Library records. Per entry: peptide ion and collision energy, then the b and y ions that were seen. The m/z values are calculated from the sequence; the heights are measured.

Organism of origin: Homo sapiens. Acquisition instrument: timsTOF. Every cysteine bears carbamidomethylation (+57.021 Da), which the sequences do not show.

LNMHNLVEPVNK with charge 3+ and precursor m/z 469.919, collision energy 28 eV
228.134 586 b2
457.277 733 y4
586.320 853 y5
610.277 999 b5
912.515 826 y8

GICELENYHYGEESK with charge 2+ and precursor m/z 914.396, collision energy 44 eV
363.187 478 y3
460.186 726 b4
492.230 461 y4
549.251 999 y5
573.270 623 b5
712.315 598 y6
849.374 982 y7
979.419 290 b8
1012.437 683 y8
1126.480 196 y9
1279.541 495 b10
1368.607 367 y11

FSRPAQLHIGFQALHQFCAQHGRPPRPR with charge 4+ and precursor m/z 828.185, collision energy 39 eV
469.254 609 b8^2
525.796 522 b9^2
554.307 827 b10^2
622.378 450 y5
627.841 596 b11^2
687.357 609 b6
691.870 655 b12^2
727.389 331 b13^2
739.881 483 y12^2
783.931 999 b14^2
800.441 331 b7
803.910 767 y13^2
872.440 490 y14^2
928.982 324 y15^2
937.500 509 b8
1130.574 437 y19^2
1187.117 926 y20^2
1566.854 410 b14

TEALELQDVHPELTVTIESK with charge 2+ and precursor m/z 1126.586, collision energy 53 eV
544.261 615 b5
577.319 397 y5
900.431 410 b8
999.499 999 b9
1019.562 448 y9
1136.558 474 b10
1253.674 704 y11

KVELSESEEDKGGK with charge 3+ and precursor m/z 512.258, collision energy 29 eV
389.251 277 y4
425.201 513 y8^2
470.297 424 b4
504.278 204 y5
533.238 601 y10^2
557.329 539 b5
589.780 434 y11^2
633.320 476 y6
654.302 403 y12^2
686.372 230 b6
703.836 999 y13^2
762.363 513 y7
773.404 628 b7
849.395 638 y8
902.447 115 b8
978.437 727 y9
1065.469 335 y10
1146.516 235 b10
1178.554 125 y11

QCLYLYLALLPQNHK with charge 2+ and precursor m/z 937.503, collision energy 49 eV
289.096 466 b2
402.181 496 b3
623.326 999 y5
678.328 541 b5
736.410 360 y6
920.531 180 y8
1033.615 593 y9
1196.679 68 y10